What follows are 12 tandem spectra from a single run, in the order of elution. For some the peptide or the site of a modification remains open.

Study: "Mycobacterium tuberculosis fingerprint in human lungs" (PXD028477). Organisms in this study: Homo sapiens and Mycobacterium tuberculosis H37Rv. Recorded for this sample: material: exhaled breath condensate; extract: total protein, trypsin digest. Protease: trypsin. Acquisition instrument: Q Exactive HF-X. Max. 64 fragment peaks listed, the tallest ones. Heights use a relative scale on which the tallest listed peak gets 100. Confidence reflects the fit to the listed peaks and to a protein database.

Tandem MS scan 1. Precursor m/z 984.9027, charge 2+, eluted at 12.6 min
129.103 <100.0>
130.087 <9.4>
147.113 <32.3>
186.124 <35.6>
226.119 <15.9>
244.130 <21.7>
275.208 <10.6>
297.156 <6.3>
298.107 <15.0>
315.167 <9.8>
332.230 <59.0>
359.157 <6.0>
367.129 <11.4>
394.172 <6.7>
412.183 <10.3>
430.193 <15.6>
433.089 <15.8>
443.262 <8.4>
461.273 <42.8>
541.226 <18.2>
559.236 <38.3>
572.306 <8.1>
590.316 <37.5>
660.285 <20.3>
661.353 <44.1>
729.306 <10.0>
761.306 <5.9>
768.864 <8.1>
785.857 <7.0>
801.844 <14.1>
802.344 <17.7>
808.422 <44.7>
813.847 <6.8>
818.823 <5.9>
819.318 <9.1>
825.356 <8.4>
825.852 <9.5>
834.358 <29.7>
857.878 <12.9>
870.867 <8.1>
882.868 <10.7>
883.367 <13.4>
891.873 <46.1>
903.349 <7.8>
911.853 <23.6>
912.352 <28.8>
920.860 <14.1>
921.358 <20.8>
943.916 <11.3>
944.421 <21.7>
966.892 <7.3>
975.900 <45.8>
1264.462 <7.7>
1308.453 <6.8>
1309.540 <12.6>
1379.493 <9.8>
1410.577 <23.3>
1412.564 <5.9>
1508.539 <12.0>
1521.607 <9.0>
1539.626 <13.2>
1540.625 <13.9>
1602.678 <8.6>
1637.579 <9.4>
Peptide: unidentified

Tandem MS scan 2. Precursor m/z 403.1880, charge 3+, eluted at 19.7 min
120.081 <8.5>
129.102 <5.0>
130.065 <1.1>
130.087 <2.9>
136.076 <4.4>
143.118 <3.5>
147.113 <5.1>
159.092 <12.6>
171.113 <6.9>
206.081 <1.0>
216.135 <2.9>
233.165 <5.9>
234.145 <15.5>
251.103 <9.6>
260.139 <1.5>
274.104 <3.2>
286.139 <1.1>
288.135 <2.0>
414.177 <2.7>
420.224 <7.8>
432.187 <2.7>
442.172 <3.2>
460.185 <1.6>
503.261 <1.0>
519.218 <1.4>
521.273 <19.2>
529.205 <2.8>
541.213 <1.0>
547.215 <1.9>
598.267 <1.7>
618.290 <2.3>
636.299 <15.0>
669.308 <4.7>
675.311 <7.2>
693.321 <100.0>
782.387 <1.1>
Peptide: unassigned

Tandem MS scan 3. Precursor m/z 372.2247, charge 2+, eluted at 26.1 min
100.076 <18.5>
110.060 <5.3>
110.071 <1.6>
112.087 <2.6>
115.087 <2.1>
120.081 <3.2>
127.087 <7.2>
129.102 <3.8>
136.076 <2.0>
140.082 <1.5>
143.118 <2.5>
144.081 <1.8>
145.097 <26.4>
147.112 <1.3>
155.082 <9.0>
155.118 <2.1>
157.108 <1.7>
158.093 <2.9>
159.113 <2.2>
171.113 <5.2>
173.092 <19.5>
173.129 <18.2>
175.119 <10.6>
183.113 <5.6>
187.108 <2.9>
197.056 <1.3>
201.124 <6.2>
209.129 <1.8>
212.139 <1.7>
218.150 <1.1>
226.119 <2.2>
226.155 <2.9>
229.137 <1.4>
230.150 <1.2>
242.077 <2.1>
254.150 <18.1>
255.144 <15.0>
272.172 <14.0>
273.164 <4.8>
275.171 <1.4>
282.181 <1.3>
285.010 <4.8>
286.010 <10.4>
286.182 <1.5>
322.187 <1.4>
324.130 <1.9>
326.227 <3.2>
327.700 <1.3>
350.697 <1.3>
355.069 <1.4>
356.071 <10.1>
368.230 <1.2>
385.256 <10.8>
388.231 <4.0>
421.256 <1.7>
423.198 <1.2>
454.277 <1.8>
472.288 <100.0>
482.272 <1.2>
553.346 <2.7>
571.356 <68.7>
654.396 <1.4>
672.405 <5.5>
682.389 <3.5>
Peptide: none found

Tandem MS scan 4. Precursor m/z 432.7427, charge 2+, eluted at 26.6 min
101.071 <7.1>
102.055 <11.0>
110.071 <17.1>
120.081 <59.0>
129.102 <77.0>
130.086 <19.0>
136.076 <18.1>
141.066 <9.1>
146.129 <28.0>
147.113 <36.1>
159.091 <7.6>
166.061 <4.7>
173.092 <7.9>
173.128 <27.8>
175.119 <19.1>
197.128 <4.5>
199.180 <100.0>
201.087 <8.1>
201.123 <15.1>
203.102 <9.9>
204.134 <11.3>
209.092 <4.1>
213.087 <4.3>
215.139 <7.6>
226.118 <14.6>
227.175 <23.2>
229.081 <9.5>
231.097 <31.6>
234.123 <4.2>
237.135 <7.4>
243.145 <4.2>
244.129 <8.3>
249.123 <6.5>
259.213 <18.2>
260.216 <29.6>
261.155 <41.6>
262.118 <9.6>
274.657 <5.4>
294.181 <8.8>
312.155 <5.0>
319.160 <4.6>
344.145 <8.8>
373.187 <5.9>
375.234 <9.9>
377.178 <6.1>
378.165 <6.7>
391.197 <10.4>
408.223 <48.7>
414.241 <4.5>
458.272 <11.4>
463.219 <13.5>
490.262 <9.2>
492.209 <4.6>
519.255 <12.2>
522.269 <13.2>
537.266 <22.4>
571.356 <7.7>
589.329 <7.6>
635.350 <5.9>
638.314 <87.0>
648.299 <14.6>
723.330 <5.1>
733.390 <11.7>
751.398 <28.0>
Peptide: LLTEFNK [90%]
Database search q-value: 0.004
Peak assignments: 102.055 = immonium E, 120.081 = immonium F, 129.102 = y1-H2O, 130.086 = y1-NH3, 147.113 = y1, 197.128 = LT-H2O internal, 199.180 = a2, 203.102 = TE-CO internal, 213.087 = TE-H2O internal, 215.139 = LT internal, 227.175 = b2, 231.097 = TE internal, 234.123 = FN-CO internal, 243.145 = y2-H2O, 244.129 = y2-NH3, 261.155 = y2, 262.118 = FN internal, 378.165 = TEF internal, 391.197 = y3-NH3, 408.223 = y3, 492.209 = TEFN internal, 519.255 = y4-H2O, 537.266 = y4, 638.314 = y5, 733.390 = y6-H2O, 751.398 = y6

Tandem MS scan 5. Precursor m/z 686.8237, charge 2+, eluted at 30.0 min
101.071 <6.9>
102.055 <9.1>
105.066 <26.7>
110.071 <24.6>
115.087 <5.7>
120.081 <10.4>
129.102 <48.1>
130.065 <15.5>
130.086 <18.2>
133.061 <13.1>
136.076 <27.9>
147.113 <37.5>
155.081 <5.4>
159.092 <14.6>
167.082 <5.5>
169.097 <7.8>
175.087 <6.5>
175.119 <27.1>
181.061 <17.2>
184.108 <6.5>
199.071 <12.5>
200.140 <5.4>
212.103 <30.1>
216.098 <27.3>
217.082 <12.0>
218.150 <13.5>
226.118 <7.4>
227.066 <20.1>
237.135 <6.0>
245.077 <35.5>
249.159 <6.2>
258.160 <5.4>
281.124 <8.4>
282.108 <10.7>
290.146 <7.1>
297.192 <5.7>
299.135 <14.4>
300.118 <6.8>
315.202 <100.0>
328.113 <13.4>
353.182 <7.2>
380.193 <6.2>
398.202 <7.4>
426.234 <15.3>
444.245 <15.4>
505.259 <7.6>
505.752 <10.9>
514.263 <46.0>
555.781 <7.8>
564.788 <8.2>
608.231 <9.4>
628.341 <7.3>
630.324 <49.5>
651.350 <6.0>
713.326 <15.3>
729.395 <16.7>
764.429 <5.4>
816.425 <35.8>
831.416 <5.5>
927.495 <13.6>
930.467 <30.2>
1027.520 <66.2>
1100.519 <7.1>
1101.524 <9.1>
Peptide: EDTPNSVWEPAK [99%]
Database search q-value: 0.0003
Peak assignments: 102.055 = a1, 129.102 = y1-H2O, 130.086 = y1-NH3, 147.113 = y1, 159.092 = immonium W, 169.097 = PA internal, 184.108 = PN-CO internal, 200.140 = y2-H2O, 212.103 = PN internal, 217.082 = a2, 218.150 = y2, 227.066 = b2-H2O, 245.077 = b2, 281.124 = PNS-H2O internal, 297.192 = y3-H2O, 299.135 = PNS internal, 315.202 = y3, 328.113 = b3-H2O, 398.202 = PNSV internal, 426.234 = y4-H2O, 444.245 = y4, 505.259 = y9-H2O^2, 505.752 = y9-NH3^2, 514.263 = y9^2, 555.781 = y10-H2O^2, 564.788 = y10^2, 630.324 = y5, 713.326 = PNSVWE internal, 729.395 = y6, 816.425 = y7, 930.467 = y8, 1027.520 = y9

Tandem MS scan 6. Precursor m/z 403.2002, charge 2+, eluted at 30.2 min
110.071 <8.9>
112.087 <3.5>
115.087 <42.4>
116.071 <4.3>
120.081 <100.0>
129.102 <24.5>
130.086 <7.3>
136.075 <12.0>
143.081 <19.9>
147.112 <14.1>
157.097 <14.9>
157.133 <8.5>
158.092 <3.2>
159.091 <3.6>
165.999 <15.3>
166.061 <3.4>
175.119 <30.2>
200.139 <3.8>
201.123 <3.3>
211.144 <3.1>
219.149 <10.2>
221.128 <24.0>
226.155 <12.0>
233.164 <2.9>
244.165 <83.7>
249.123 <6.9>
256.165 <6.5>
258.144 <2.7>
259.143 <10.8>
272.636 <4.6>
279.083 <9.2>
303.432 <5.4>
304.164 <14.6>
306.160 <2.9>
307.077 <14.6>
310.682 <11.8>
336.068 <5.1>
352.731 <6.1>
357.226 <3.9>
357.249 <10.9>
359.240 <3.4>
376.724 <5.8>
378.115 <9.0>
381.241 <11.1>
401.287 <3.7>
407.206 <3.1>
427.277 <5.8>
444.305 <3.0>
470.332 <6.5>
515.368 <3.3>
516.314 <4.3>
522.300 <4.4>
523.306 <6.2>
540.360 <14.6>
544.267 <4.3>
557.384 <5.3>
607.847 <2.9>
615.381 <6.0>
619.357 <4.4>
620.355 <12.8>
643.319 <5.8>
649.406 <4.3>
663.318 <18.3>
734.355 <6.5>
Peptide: no reliable match

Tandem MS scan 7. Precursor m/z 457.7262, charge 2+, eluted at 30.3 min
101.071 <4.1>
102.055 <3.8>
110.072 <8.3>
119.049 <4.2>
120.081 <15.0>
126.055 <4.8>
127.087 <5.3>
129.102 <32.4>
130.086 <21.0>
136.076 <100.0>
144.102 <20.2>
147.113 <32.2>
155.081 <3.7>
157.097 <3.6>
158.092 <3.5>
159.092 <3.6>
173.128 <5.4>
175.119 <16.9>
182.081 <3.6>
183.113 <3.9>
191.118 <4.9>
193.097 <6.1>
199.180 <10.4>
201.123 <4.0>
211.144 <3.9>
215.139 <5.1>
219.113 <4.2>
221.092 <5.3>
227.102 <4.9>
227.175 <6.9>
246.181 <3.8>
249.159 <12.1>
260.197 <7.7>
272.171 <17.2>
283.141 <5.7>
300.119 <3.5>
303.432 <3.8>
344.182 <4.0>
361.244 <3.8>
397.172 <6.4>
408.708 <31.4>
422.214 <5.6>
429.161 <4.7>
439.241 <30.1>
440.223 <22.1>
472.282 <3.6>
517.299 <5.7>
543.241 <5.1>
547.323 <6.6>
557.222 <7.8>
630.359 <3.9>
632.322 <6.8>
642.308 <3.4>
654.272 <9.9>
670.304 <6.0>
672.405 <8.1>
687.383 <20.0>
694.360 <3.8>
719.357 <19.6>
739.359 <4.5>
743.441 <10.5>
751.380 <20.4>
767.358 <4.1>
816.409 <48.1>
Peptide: YGM(ox)WTIK [99%]
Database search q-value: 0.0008
Peak assignments: 129.102 = y1-H2O, 130.086 = y1-NH3, 136.076 = immonium Y, 147.113 = y1, 159.092 = immonium W, 193.097 = a2, 221.092 = b2, 260.197 = y2, 361.244 = y3, 547.323 = y4, 630.359 = y5-CH4SO, 687.383 = y6-CH4SO, 694.360 = y5, 751.380 = y6

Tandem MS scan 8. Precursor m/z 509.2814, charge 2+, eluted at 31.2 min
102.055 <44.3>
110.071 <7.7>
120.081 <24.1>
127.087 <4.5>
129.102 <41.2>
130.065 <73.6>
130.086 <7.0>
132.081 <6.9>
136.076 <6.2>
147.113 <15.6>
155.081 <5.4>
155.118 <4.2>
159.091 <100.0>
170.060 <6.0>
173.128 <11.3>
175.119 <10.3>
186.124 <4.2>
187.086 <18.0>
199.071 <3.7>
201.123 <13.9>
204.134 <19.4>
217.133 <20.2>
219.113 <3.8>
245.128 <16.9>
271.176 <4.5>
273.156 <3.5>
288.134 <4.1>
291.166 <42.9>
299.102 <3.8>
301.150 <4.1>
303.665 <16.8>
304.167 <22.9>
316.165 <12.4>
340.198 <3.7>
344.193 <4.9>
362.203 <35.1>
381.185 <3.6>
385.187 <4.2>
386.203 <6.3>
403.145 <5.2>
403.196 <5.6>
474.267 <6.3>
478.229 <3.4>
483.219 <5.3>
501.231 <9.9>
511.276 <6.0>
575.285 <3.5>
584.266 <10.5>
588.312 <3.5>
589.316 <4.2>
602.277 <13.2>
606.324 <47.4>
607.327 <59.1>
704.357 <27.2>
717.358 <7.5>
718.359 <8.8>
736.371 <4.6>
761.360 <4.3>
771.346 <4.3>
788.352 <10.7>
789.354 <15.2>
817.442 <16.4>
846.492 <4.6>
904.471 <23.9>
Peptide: ISITEGIER [90%]
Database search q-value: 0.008
Peak assignments: 102.055 = immonium E, 173.128 = a2, 175.119 = y1, 201.123 = b2, 474.267 = y4, 704.357 = y6, 817.442 = y7, 904.471 = y8
Looks chimeric with: KAADDTWEPFASGK [z=3] - 147.113 = y1, 204.134 = y2, 271.176 = b3, 291.166 = y3, 362.203 = y4, 386.203 = b4, 501.231 = b5, 602.277 = b6, 606.324 = y6, 788.352 = b7

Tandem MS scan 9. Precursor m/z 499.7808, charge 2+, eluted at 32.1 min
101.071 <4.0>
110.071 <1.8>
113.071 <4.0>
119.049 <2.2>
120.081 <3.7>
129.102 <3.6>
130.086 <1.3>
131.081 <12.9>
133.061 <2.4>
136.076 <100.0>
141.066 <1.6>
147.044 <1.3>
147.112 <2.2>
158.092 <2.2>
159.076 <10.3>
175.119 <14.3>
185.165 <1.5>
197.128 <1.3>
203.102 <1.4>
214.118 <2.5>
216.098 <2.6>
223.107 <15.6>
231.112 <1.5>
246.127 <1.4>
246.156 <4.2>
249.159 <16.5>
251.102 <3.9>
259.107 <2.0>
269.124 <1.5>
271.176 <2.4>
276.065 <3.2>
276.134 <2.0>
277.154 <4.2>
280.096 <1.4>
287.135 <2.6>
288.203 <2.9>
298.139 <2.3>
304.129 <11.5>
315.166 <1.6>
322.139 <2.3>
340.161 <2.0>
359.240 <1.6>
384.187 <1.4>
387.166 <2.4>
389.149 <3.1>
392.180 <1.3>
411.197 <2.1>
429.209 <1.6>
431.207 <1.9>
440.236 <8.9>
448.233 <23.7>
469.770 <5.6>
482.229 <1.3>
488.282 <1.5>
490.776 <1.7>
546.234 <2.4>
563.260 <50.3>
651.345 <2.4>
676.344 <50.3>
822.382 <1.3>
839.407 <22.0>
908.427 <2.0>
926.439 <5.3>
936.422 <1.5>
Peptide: no reliable match

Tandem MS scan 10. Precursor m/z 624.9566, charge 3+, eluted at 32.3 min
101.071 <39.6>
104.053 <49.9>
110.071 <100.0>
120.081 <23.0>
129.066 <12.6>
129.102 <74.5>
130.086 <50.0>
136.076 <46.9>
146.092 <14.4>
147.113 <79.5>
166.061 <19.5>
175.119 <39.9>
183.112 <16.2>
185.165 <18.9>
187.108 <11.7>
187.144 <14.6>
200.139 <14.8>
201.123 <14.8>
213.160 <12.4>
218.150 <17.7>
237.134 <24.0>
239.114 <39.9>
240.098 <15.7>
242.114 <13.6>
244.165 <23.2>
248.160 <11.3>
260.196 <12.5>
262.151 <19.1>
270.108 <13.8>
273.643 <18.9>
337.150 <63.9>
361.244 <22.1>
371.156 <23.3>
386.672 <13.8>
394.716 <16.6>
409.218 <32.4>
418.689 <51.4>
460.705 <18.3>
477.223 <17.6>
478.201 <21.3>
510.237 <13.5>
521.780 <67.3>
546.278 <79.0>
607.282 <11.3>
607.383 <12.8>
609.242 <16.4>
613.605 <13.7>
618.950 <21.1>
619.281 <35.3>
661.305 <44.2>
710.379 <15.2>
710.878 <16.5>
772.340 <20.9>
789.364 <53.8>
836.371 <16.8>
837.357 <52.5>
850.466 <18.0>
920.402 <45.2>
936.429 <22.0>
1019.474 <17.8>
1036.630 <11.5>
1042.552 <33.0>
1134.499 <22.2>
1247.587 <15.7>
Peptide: QQTHMLDVMQDHFSR [99%]
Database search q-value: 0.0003
Peak assignments: 101.071 = a1, 104.053 = immonium M, 110.071 = immonium H, 120.081 = immonium F, 175.119 = y1, 239.114 = b2-H2O, 240.098 = b2-NH3, 262.151 = y2, 273.643 = y4^2, 386.672 = y6-NH3^2, 409.218 = y3, 418.689 = b7-H2O^2, 460.705 = y7^2, 478.201 = b4-NH3, 510.237 = y8^2, 546.278 = y4, 609.242 = b5-NH3, 618.950 = parent-H2O^3, 619.281 = parent-NH3^3, 661.305 = y5, 772.340 = y6-NH3, 789.364 = y6, 836.371 = b7-H2O, 837.357 = b7-NH3, 920.402 = y7, 936.429 = b8-NH3, 1019.474 = y8, 1134.499 = y9, 1247.587 = y10

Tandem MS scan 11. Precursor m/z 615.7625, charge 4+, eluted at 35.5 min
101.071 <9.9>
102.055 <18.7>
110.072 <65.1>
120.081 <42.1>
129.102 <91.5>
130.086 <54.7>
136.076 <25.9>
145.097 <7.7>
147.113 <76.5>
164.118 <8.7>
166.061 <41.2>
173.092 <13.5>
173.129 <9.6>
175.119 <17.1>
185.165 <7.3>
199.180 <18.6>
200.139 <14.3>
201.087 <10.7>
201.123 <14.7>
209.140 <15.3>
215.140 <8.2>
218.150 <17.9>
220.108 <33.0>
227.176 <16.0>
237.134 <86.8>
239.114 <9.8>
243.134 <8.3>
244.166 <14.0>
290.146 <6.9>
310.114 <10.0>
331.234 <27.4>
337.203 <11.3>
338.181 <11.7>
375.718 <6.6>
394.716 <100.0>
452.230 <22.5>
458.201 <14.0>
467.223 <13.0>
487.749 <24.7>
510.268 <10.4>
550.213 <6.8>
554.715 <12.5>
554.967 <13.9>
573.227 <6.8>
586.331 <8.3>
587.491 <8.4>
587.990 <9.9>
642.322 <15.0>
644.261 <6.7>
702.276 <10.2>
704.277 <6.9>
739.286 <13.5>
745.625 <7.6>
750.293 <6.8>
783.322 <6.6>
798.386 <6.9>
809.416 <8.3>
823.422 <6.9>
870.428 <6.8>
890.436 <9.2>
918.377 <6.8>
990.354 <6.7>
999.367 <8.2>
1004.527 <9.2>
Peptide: unknown

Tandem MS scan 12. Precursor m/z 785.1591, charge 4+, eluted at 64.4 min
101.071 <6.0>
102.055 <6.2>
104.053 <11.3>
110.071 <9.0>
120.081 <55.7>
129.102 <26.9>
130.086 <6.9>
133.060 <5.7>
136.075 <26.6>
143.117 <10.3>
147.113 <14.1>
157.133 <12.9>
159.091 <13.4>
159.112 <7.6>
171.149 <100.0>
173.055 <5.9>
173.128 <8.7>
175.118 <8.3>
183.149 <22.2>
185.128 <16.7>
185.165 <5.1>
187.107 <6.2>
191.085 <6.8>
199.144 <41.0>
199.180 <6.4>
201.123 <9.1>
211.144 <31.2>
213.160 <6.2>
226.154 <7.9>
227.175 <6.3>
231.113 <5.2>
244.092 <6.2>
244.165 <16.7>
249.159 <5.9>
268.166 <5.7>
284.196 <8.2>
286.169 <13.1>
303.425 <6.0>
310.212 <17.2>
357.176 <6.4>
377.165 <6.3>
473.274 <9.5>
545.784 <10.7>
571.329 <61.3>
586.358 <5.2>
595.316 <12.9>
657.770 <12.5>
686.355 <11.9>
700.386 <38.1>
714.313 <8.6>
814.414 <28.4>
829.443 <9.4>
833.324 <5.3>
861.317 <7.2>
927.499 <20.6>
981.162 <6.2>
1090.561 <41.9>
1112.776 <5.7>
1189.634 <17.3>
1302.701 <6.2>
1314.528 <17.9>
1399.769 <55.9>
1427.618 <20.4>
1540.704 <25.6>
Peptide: VVSMDENFHPLNELIPLVYIQDPKGNR [90%]
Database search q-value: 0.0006
Peak assignments: 101.071 = immonium Q, 102.055 = immonium E, 104.053 = immonium M, 110.071 = immonium H, 120.081 = immonium F, 136.075 = immonium Y, 159.112 = VS-CO internal, 171.149 = a2, 175.118 = y1, 183.149 = PL-CO internal, 185.165 = LV-CO internal, 187.107 = VS internal, 199.144 = b2, 199.180 = LI-CO internal, 211.144 = PL internal, 213.160 = LV internal, 226.154 = PK internal, 227.175 = LI internal, 244.092 = EN internal, 268.166 = b3-H2O, 286.169 = y5^2, 310.212 = PLV internal, 357.176 = LNE internal, 473.274 = PLVY internal, 545.784 = y9^2, 571.329 = y5, 586.358 = PLVYI internal, 595.316 = y10^2, 686.355 = y6, 700.386 = y12^2, 814.414 = y7, 927.499 = y8, 1090.561 = y9, 1189.634 = y10, 1302.701 = y11, 1399.769 = y12